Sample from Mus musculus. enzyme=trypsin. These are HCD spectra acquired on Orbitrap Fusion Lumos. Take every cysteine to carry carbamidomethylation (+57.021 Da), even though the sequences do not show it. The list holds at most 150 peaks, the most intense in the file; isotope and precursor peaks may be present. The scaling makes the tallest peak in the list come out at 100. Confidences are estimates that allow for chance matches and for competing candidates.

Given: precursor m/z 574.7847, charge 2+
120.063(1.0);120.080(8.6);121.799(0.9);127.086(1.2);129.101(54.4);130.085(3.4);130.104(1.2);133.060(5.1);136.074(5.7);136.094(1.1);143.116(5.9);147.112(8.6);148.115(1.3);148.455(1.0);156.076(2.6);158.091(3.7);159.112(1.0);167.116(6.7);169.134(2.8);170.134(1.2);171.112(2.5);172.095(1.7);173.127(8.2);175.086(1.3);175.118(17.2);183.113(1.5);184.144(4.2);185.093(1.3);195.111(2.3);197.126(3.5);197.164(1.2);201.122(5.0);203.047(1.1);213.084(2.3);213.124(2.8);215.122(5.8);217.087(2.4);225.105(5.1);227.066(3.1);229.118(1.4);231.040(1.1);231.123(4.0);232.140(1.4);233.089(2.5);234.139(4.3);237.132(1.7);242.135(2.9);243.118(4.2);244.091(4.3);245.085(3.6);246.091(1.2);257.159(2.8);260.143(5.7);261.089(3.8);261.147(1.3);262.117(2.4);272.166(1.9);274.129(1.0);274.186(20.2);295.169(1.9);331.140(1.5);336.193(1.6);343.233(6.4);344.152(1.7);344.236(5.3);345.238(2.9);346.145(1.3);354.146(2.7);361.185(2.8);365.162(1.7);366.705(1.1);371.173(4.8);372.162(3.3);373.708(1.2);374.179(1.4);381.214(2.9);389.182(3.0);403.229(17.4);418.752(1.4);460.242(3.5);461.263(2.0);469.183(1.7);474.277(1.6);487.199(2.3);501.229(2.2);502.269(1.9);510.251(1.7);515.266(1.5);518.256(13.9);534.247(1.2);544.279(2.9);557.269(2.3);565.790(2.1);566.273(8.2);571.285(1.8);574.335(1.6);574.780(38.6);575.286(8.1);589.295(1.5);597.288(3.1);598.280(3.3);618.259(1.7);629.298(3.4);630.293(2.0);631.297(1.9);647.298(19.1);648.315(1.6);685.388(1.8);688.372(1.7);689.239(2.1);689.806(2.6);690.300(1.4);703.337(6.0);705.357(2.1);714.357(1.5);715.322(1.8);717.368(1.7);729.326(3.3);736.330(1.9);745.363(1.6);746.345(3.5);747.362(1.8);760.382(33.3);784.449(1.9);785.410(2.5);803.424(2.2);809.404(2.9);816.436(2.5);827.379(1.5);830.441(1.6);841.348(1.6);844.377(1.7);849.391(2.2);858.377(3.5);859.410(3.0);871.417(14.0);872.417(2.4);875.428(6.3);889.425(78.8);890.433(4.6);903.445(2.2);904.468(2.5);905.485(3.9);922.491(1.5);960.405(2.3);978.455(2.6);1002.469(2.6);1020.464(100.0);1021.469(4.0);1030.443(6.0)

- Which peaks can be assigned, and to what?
  158.091  y1-NH3
175.118  y1
201.122  int. EV-CO
229.118  int. EV
242.135  b2-H2O
243.118  b2-NH3
257.159  y2-NH3
260.143  b2
261.089  int. ME
261.147  b2 iso1
274.186  y2
365.162  b6-NH3²⁺
371.173  b3-H2O
372.162  b3-NH3
389.182  b3
403.229  y3
474.277  a4
487.199  int. ELED
501.229  y4-NH3
502.269  b4
518.256  y4
566.273  p-NH3²⁺
574.780  p²⁺
575.286  p²⁺ iso1
647.298  y5
746.345  b6
760.382  y6
871.417  y7-H2O
872.417  y7-H2O iso1
889.425  y7
890.433  y7 iso1
1020.464  y8
1021.469  y8 iso1

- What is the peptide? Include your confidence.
  KMELEDEVR, 0.99

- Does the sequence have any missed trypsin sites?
  Cleavage was missed after K1, for a total of 1.